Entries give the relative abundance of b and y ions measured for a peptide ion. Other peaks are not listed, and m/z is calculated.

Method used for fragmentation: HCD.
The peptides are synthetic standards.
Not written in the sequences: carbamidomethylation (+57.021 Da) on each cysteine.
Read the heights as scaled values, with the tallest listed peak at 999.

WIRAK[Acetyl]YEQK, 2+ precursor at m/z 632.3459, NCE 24
147.1128 | 360 "y1";
275.1714 | 470 "y2";
495.2638 | 70 "b7(2+)";
559.2931 | 110 "b8(2+)";
697.4144 | 180 "b5";
860.4777 | 240 "b6";
964.5211 | 60 "y7";
989.5203 | 999 "b7";
1117.5789 | 500 "b8"

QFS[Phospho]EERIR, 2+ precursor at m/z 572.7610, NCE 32
175.1190 | 999 "y1";
287.1770 | 380 "y4(2+)";
288.2030 | 200 "y2";
351.6983 | 230 "y5(2+)";
435.1975 | 70 "y6(2+)";
444.3041 | 220 "y3";
702.3893 | 110 "y5";
869.3877 | 80 "y6"

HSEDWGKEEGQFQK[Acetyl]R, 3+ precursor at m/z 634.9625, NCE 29
175.1190 | 270 "y1";
225.0982 | 509 "b2";
345.2245 | 250 "y2";
354.1408 | 70 "b3";
469.1678 | 490 "b4";
473.2831 | 350 "y3";
485.2067 | 230 "b8(2+)";
549.7280 | 340 "b9(2+)";
578.2387 | 60 "b10(2+)";
596.3094 | 170 "y9(2+)";
620.3515 | 869 "y4";
624.8202 | 240 "y10(2+)";
655.2471 | 240 "b5";
712.2686 | 460 "b6";
717.8599 | 589 "y11(2+)";
748.4100 | 250 "y5";
775.3734 | 280 "y12(2+)";
805.4315 | 999 "y6";
839.8947 | 400 "y13(2+)";
883.4106 | 989 "y14(2+)";
934.4741 | 539 "y7";
1063.5167 | 609 "y8"

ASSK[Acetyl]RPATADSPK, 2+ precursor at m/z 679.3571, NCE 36
147.1128 | 200 "y1";
159.0764 | 40 "b2";
244.1656 | 789 "y2";
331.1976 | 350 "y3";
446.2245 | 50 "y4";
514.2620 | 30 "b10(2+)";
517.2617 | 30 "y5";
557.7780 | 20 "b11(2+)";
572.3151 | 170 "b5";
600.3226 | 40 "y11(2+)";
618.3093 | 40 "y6";
643.8386 | 20 "y12(2+)";
740.4050 | 40 "b7";
786.3992 | 170 "y8";
841.4526 | 60 "b8";
912.4897 | 80 "b9";
1027.5167 | 999 "b10";
1114.5487 | 480 "b11"

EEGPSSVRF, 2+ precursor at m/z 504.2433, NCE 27
166.0863 | 80 "y1";
259.0925 | 230 "b2";
298.1635 | 10 "y5(2+)";
316.1139 | 30 "b3";
322.1874 | 290 "y2";
346.6899 | 649 "y6(2+)";
375.2007 | 529 "y7(2+)";
421.2558 | 320 "y3";
421.7038 | 20 "b8(2+)";
439.7220 | 20 "y8(2+)";
508.2878 | 609 "y4";
595.3198 | 519 "y5";
692.3726 | 330 "y6";
749.3940 | 999 "y7";
878.4366 | 30 "y8"

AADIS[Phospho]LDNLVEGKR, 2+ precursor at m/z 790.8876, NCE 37
143.0815 | 260 "b2";
175.1190 | 400 "y1";
258.1085 | 729 "b3";
303.2139 | 40 "y2";
360.2354 | 450 "y3";
408.2403 | 30 "y7(2+)";
465.7538 | 20 "y8(2+)";
489.2780 | 410 "y4";
522.2958 | 20 "y9(2+)";
588.3464 | 460 "y5";
701.4304 | 250 "y6";
815.4734 | 709 "y7";
930.5003 | 999 "y8";
1043.5844 | 310 "y9";
1210.5828 | 40 "y10"

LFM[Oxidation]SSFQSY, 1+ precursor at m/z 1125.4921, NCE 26
182.0812 | 70 "y1";
261.1598 | 140 "b2";
269.1132 | 20 "y2";
397.1718 | 250 "y3";
408.1952 | 689 "b3";
495.2272 | 440 "b4";
544.2402 | 190 "y4";
582.2592 | 629 "b5";
631.2722 | 80 "y5";
718.3043 | 180 "y6";
729.3276 | 629 "b6";
857.3862 | 999 "b7";
865.3397 | 360 "y7";
944.4182 | 659 "b8";
1012.4081 | 80 "y8"

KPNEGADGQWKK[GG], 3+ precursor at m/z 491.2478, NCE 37
226.1550 | 405 "b2";
235.1239 | 48 "b4(2+)";
261.1557 | 428 "y1";
263.6346 | 119 "b5(2+)";
299.1532 | 95 "b6(2+)";
340.1979 | 167 "b3";
352.1979 | 48 "y4(2+)";
356.6667 | 95 "b7(2+)";
385.1774 | 48 "b8(2+)";
389.2507 | 357 "y2";
469.2405 | 214 "b4";
526.2620 | 809 "b5";
575.3300 | 333 "y3";
597.2991 | 999 "b6";
606.2938 | 95 "b11(2+)";
703.3886 | 285 "y4";
712.3260 | 785 "b7";
769.3475 | 405 "b8";
897.4061 | 309 "b9";
946.4741 | 71 "y7";
1083.4854 | 167 "b10";
1132.5382 | 95 "y9"

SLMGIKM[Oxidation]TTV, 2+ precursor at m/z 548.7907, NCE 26
118.0863 | 260 "y1";
201.1234 | 999 "b2";
219.1339 | 280 "y2";
332.1638 | 90 "b3";
389.1853 | 190 "b4";
439.7274 | 150 "b8(2+)";
448.7326 | 709 "y8(2+)";
490.2512 | 70 "b9(2+)";
502.2694 | 140 "b5";
595.3120 | 300 "y5";
708.3961 | 100 "y6";
765.4175 | 869 "y7";
878.4474 | 320 "b8";
896.4580 | 959 "y8";
979.4951 | 240 "b9"

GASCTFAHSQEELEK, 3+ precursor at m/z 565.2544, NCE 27
129.0659 | 160 "b2";
147.1128 | 50 "y1";
216.0979 | 60 "b3";
276.1554 | 30 "y2";
389.2395 | 30 "y3";
500.2407 | 70 "y8(2+)";
518.2820 | 20 "y4";
535.7593 | 80 "y9(2+)";
609.2935 | 180 "y10(2+)";
647.3246 | 30 "y5";
659.8173 | 709 "y11(2+)";
739.8326 | 440 "y12(2+)";
775.3832 | 30 "y6";
783.3486 | 999 "y13(2+)";
862.4153 | 110 "y7";
999.4742 | 60 "y8";
1070.5112 | 40 "y9";
1217.5797 | 10 "y10";
1318.6273 | 10 "y11"

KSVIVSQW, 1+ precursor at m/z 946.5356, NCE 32
205.0972 | 150 "y1";
216.1343 | 120 "b2";
315.2027 | 509 "b3";
333.1557 | 140 "y2";
420.1878 | 130 "y3";
428.2867 | 859 "b4";
527.3552 | 999 "b5";
614.3872 | 280 "b6";
742.4457 | 460 "b7"